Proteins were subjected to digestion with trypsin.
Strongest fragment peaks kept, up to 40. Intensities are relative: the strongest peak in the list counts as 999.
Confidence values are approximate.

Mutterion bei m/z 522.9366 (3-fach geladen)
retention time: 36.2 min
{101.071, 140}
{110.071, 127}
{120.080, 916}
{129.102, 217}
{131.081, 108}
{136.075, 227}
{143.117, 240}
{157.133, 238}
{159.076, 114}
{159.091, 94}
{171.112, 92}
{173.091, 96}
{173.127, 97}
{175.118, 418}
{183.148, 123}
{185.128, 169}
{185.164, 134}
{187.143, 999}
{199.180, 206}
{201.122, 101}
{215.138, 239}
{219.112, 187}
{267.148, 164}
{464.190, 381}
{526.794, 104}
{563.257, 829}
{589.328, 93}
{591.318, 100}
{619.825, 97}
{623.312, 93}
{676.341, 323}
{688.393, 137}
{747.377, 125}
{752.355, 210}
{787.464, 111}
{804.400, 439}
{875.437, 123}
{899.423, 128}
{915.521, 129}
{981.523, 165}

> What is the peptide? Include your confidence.
TIFAASTAGAIVC(cam)ER
Estimated confidence: 99%

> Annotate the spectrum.
120.080 (immonium F), 131.081 (int. AS-CO), 157.133 (int. AI-CO), 159.076 (int. AS), 173.091 (int. TA), 175.118 (y1), 185.128 (int. AI), 187.143 (a2), 215.138 (b2), 219.112 (int. FA), 464.190 (y3), 563.257 (y4), 676.341 (y5), 747.377 (y6), 804.400 (y7), 875.437 (y8)

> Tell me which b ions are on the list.
b2.